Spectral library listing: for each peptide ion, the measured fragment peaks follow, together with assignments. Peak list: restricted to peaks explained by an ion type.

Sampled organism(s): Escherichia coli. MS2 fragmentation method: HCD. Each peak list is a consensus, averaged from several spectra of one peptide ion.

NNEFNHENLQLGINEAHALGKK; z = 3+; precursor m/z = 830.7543
1137.647 <100> "y11+"
967.538 <90> "y9+"
1112.483 <51> "b9+"
1250.731 <48> "y12+"
229.095 <44> "b2+"
1240.543 <42> "b10+"
825.089 <39> "prec-NH3+++"
724.451 <33> "y7+"
999.391 <32> "b8+"
358.138 <31> "b3+"
653.414 <31> "y6+"
853.492 <27> "y8+"
569.325 <26> "y11++"
332.232 <26> "y3+"
620.774 <26> "b10++"
1410.657 <25> "b12+"
556.746 <25> "b9++"
516.353 <24> "y5+"
1058.556 <22> "y19-NH3++"
212.068 <22> "b2-NH3+"
1080.617 <21> "y10+"
484.274 <20> "y9++"
1067.069 <20> "y19++"
625.869 <20> "y12++"
612.264 <20> "b10-NH3++"
445.316 <18> "y4+"
548.233 <16> "b9-NH3++"
993.537 <15> "y18++"
185.130 <15> "internal AL"
Conf.: 99%

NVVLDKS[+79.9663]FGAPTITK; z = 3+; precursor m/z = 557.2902
186.124 <100> "a2+"
903.497 <41> "y9-H3PO4+"
214.119 <32> "b2+"
559.345 <32> "y5+"
679.890 <27> "y13-H3PO4++"
248.160 <19> "y2+"
169.097 <18> "internal AP"
244.129 <18> "internal DK"
728.876 <18> "y13++"
687.405 <17> "y7+"
834.471 <14> "y8+"
226.118 <12> "internal GAP"
679.340 <12> "y12++"
313.186 <10> "b3+"
573.812 <8> "y11-H3PO4++"
280.176 <8> "y5++"
516.299 <8> "y10-H3PO4++"
622.802 <7> "y11++"
1001.474 <7> "y9+"
Conf.: 99%

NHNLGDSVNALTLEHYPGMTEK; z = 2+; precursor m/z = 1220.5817
662.317 <100> "y6+"
252.109 <83> "b2+"
366.152 <32> "b3+"
825.380 <27> "y7+"
235.082 <26> "b2-NH3+"
479.235 <20> "b4+"
962.439 <18> "y8+"
651.284 <16> "b6+"
1305.612 <15> "y11+"
1961.924 <14> "y18+"
1778.842 <14> "b16+"
349.125 <14> "b3-NH3+"
1603.774 <13> "y14+"
644.305 <11> "y6-H2O+"
1091.481 <10> "y9+"
1789.875 <10> "y16+"
1615.778 <10> "b15+"
1135.547 <9> "b11+"
377.203 <9> "y3+"
2075.006 <9> "y19+"
1204.564 <8> "y10+"
1022.463 <8> "b10+"
1212.068 <8> "prec-NH3++"
819.372 <7> "b8-H2O+"
2189.047 <7> "y20+"
634.258 <7> "b6-NH3+"
951.427 <7> "b9+"
1418.696 <7> "y12+"
1489.732 <6> "y13+"
837.384 <6> "b8+"
348.141 <6> "b3-H2O+"
462.209 <6> "b4-NH3+"
516.212 <6> "internal PGMTE"
1478.720 <6> "b14+"
565.265 <5> "y5+"
Conf.: 99%

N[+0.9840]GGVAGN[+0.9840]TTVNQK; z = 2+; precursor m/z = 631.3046
230.077 <100> "b3+"
933.466 <70> "y9+"
301.150 <63> "a4+"
862.428 <50> "y8+"
129.102 <31> "y1-H2O+"
372.188 <30> "y3-NH3+"
389.214 <30> "y3+"
329.146 <28> "b4+"
173.056 <14> "b2+"
805.405 <14> "y7+"
690.377 <13> "y6+"
275.171 <11> "y2+"
157.097 <10> "internal GV"
400.183 <9> "b5+"
589.330 <9> "y5+"
147.113 <9> "y1+"
258.145 <8> "y2-NH3+"
488.282 <7> "y4+"
916.440 <5> "y9-NH3+"
915.449 <5> "y9-H2O+"
257.161 <5> "y2-H2O+"
691.372 <5> "y6+ isotope"
311.135 <5> "b4-H2O+"
243.109 <4> "internal NQ"
145.061 <4> "a2+"
212.067 <3> "b3-H2O+"
Conf.: 99%